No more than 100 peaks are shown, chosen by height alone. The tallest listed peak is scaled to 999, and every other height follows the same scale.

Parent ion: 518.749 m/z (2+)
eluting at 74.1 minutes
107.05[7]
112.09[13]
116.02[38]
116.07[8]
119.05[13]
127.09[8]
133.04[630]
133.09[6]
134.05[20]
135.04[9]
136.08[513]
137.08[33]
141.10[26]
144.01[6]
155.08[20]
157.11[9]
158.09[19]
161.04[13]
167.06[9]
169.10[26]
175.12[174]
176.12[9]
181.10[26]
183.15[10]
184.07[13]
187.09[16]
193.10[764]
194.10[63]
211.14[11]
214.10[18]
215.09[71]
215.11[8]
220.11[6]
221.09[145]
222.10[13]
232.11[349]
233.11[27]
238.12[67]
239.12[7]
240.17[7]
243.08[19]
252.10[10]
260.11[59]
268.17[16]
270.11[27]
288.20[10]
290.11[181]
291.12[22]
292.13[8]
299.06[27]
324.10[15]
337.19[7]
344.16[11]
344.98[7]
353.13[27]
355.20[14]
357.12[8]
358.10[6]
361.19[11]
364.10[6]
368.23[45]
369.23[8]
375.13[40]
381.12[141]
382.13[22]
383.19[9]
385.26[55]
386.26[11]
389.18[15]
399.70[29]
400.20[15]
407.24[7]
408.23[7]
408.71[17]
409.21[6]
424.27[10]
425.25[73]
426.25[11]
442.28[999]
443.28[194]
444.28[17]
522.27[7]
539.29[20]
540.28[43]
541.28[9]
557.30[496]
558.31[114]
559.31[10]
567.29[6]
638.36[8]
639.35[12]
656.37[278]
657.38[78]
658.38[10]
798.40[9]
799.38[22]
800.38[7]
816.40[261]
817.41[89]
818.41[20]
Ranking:
  GYC(+57.02)VDGPLR (prob. 50%)
  GYC(+57.02)VDGPIR (prob. 50%)
Measured neutral mass: 1035.483 Da
Peak labels (first sequence):
mz,ion
442.28,y(4)
193.10,a(2)
133.04,C(cam) immonium
136.08,Y immonium
557.30,y(5)
232.11,C(+57.02)V-CO internal
656.37,y(6)
816.40,y(7)
443.28,y(4) 13C
175.12,y(1)
221.09,b(2)
381.12,b(3)
558.31,y(5) 13C
817.41,y(7) 13C
657.38,y(6) 13C
425.25,y(4)-NH3
194.10,a(2) 13C
260.11,C(+57.02)V internal
385.26,y(3)
368.23,y(3)-NH3
540.28,y(5)-NH3
375.13,C(+57.02)VD internal
137.08,Y immonium 13C
399.70,y(7)-H2O 2+
353.13,a(3)
270.11,DGP internal
233.11,C(+57.02)V-CO internal 13C
382.13,b(3) 13C
799.38,y(7)-NH3
155.08,GP internal
539.29,y(5)-H2O
818.41,y(7) 13C2
134.05,C(cam) immonium 13C
158.09,y(1)-NH3
444.28,y(4) 13C2
408.71,y(7) 2+
268.17,GPL internal
400.20,y(7)-H2O 2+ 13C
324.10,YC(+57.02) internal
222.10,b(2) 13C
112.09,R-NH3 immonium
639.35,y(6)-NH3
426.25,y(4)-NH3 13C
386.26,y(3) 13C
211.14,PL internal
288.20,y(2)
424.27,y(4)-H2O
183.15,PL-CO internal
559.31,y(5) 13C2
658.38,y(6) 13C2
176.12,y(1) 13C
383.19,DGPL internal
798.40,y(7)-H2O
541.28,y(5)-NH3 13C
157.11,y(1)-H2O
127.09,GP-CO internal
638.36,y(6)-H2O
369.23,y(3)-NH3 13C
800.38,y(7)-NH3 13C
409.21,y(7) 2+ 13C

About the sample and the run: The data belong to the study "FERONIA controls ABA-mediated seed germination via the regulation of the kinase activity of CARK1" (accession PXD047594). The sample originates from Arabidopsis thaliana. IP pull-down proteins on beads denatured in GdmCl, filter-aided trypsin digestion (10 kDa), C18 stage-tip desalting; nanoLC C18 90 min gradient on Q Exactive HF-X, positive DDA top-20 HCD. Enzymatic digestion was performed using trypsin. Fragmentation used: HCD.